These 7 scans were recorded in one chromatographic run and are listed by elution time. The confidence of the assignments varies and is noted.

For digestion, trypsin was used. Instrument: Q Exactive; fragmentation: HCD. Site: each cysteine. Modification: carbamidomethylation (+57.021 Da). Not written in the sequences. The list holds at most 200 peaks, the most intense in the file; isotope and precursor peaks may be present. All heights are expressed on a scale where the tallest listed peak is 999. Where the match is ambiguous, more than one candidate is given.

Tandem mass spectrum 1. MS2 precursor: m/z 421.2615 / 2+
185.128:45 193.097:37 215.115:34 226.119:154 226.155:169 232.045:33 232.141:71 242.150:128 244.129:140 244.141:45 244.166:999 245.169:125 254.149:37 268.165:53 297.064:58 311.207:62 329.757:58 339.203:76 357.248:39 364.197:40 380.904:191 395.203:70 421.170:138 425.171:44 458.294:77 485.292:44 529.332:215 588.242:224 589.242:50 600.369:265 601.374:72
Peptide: GAIAATLPK
How sure: 99%
Next best: none close
Annotated peaks: 185.128 [internal AI]; 226.119 [internal AAT-18]; 226.155 [y2-18]; 242.150 [b3]; 244.129 [internal AAT]; 244.166 [y2]; 245.169 [y2 M+1]; 357.248 [y3]; 458.294 [y4]; 529.332 [y5]; 600.369 [y6]; 601.374 [y6 M+1]

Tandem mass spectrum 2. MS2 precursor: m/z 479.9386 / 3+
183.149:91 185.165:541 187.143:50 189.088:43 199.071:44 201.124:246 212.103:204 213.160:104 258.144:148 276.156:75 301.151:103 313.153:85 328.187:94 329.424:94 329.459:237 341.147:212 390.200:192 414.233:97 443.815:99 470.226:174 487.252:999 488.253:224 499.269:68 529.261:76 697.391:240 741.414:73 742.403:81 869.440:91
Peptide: LVDIKGDPIPNEK
How sure: 99%
Next best: none close
Annotated peaks: 185.165 [a2]; 212.103 [internal PN]; 213.160 [b2]; 258.144 [y2-18]; 276.156 [y2]; 301.151 [internal KGD]; 328.187 [b3]; 341.147 [internal PNE]; 390.200 [y3]; 414.233 [internal DIKG]; 470.226 [y4-17]; 487.252 [y4]; 488.253 [y4 M+1]; 499.269 [y9^2]; 697.391 [y6]; 741.414 [b7]; 869.440 [y8]

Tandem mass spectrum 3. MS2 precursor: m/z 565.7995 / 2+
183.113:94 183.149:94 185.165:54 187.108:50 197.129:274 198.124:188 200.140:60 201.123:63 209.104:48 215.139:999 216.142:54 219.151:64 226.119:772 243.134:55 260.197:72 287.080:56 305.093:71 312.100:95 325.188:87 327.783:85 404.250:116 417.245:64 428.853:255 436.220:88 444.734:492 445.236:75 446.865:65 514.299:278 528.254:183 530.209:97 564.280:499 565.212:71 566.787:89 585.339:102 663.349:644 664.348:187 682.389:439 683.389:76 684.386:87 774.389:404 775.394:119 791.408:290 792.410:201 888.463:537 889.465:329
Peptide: EIPQVCGSLK
How sure: 99%
Next best: none close
Annotated peaks: 183.113 [internal SL-18]; 198.124 [internal PQ-28]; 201.123 [internal SL]; 215.139 [a2]; 216.142 [a2 M+1]; 226.119 [internal PQ]; 243.134 [b2]; 260.197 [y2]; 287.080 [internal CGS-18]; 305.093 [internal CGS]; 325.188 [internal PQV]; 404.250 [y4]; 436.220 [y8-17^2]; 444.734 [y8^2]; 445.236 [y8^2 M+1]; 663.349 [y6]; 664.348 [y6 M+1]; 774.389 [y7-17]; 775.394 [y7-17 M+1]; 791.408 [y7]; 792.410 [y7 M+1]; 888.463 [y8]; 889.465 [y8 M+1]

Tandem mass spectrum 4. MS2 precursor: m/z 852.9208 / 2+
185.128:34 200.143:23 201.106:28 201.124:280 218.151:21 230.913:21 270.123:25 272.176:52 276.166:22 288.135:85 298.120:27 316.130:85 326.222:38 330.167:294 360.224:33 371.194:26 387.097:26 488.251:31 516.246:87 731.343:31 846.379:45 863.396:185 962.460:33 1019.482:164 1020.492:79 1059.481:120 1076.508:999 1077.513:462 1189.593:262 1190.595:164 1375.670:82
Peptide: CLELVEQFGPDELR
How sure: 25%
Next best: none close
Annotated peaks: 488.251 [a4]; 516.246 [b4]; 1019.482 [b8]; 1020.492 [b8 M+1]; 1059.481 [b9-17]; 1076.508 [b9]; 1077.513 [b9 M+1]; 1189.593 [y10]; 1190.595 [y10 M+1]

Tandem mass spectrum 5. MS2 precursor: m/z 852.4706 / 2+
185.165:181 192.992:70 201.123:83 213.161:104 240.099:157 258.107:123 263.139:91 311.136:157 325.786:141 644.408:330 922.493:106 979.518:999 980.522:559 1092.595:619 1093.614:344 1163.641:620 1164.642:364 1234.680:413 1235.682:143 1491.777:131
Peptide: LVEQAALGYDVVATVR
How sure: 90%
Next best: none close
Annotated peaks: 185.165 [a2]; 201.123 [internal TV]; 213.161 [b2]; 240.099 [internal EQ-18]; 258.107 [internal EQ]; 644.408 [y6]; 922.493 [y8]; 979.518 [y9]; 980.522 [y9 M+1]; 1092.595 [y10]; 1163.641 [y11]; 1164.642 [y11 M+1]; 1234.680 [y12]; 1235.682 [y12 M+1]; 1491.777 [y14]

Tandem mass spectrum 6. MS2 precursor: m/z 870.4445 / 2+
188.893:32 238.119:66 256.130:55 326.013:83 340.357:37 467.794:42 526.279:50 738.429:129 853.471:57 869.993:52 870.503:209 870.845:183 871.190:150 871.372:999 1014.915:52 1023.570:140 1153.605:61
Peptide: FNPSAAEGLDLVFGFR
How sure: 90%
Next best: none close
Annotated peaks: 238.119 [internal PSA-18]; 256.130 [internal PSA]; 526.279 [y4]; 738.429 [y6]; 853.471 [y7]; 1023.570 [y9]

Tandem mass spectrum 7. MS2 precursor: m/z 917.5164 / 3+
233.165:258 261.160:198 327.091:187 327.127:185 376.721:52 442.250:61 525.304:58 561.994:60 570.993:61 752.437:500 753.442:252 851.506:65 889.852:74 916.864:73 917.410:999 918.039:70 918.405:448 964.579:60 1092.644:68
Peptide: IFISGLLDITDNLKDGALVPPANVVR
How sure: 60%
Next best: none close
Annotated peaks: 233.165 [a2]; 261.160 [b2]; 376.721 [y7^2]; 752.437 [y7]; 753.442 [y7 M+1]; 851.506 [y8]; 964.579 [y9]; 1092.644 [y11]